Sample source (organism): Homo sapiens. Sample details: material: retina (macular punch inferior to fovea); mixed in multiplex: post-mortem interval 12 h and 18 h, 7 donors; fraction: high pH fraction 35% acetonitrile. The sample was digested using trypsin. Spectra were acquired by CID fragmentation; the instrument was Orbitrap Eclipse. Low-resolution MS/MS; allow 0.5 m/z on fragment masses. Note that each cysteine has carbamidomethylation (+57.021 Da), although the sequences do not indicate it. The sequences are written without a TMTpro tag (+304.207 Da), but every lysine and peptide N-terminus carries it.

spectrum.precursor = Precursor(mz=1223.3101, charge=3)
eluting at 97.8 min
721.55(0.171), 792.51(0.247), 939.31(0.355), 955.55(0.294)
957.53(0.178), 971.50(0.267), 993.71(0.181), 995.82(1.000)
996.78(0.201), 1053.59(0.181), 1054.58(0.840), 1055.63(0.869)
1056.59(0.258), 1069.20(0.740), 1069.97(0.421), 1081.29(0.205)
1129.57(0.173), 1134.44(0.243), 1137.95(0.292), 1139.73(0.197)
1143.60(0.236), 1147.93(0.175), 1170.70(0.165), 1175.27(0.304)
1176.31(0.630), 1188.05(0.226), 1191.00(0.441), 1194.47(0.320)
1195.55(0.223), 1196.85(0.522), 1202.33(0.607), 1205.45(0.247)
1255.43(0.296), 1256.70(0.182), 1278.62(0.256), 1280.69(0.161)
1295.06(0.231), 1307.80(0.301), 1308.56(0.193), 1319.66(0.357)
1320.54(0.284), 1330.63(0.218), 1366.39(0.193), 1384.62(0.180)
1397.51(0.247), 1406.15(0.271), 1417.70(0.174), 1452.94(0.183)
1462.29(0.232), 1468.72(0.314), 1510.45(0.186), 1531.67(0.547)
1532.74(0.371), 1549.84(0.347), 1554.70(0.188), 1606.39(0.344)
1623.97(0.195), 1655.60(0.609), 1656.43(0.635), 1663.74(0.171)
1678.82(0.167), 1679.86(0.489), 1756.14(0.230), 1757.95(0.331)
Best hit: MITAAYVPLPTYHNLFPDSM[Oxidation]TATQLLVPSR 90%
Theoretical neutral mass: 3666.9115 Da; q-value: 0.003; Taxon: Homo sapiens; Residues the ladder does not order: M1-A4, P8-N14, P17-D18, S19-V27, P28-R30
Ions assigned:
mz,ion
995.82,b15++
1054.58,b7
1069.20,b16++
1655.60,b27++
1531.67,y14
1532.74,y14 iso1
1319.66,y12
939.31,b14++
1175.27,b18++
1307.80,y23++
955.55,b6
1320.54,y12 iso1
792.51,b5
1417.70,y13-NH3
721.55,b4
1678.82,y15